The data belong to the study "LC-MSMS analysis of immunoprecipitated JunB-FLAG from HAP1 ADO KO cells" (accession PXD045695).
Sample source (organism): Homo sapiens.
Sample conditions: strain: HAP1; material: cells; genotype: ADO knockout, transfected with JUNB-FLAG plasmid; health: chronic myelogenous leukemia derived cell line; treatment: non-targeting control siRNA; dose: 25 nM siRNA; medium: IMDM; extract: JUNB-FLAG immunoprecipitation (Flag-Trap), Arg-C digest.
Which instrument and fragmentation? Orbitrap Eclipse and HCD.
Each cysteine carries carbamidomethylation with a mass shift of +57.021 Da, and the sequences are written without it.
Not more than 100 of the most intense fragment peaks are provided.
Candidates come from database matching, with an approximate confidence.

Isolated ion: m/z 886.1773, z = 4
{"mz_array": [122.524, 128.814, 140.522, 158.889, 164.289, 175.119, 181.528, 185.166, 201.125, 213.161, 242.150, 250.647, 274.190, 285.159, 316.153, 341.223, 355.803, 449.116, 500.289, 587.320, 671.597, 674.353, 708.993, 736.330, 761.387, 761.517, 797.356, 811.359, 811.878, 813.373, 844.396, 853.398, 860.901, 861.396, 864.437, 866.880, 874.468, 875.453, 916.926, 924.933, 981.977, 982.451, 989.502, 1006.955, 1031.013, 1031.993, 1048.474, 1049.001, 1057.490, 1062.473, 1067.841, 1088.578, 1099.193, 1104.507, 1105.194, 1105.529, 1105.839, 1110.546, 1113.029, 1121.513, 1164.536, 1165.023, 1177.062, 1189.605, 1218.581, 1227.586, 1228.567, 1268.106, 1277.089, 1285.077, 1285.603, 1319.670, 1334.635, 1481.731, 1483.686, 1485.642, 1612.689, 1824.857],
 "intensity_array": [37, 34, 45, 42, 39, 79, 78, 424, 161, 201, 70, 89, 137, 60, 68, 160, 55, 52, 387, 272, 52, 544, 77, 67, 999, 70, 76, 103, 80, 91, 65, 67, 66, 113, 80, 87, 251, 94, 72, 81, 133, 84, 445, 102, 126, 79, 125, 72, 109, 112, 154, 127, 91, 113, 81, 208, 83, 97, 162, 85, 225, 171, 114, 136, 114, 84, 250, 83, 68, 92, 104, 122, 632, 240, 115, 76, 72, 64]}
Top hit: VLQSEFCNAVREVYEHVYETVDISSSPEVR (0.90)
Elemental formula: C154H237N41O53S
Theoretical neutral mass: 3540.6831 Da
Backbone bonds with an ion: 14 of 29
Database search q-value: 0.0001
Protein match: Protein lin-7 homolog C (LIN7C, Q9NUP9)
Location: 41-70
Taxon: Homo sapiens
Stretches of unproven order: V1-L2, S4-E15, H16-V17, Y18-E19, P27-E28
Ion assignments: 175.119 is y(1), 185.166 is a(2), 201.125 is int(TV), 213.161 is b(2), 242.150 is int(LQ), 250.647 is y(4)++, 274.190 is y(2), 285.159 is y(5)-H2O++, 316.153 is int(TVD), 341.223 is b(3), 500.289 is y(4), 587.320 is y(5), 674.353 is y(6), 761.387 is y(7), 874.468 is y(8), 989.502 is y(9), 1031.013 is b(17)++, 1067.841 is y(27)+++, 1088.578 is y(10), 1110.546 is y(19)-H2O++, 1177.062 is b(19)++, 1189.605 is y(11), 1218.581 is b(20)-H2O++, 1227.586 is b(20)++, 1268.106 is b(21)-H2O++, 1334.635 is b(22)++, 1481.731 is y(13), 1824.857 is b(15)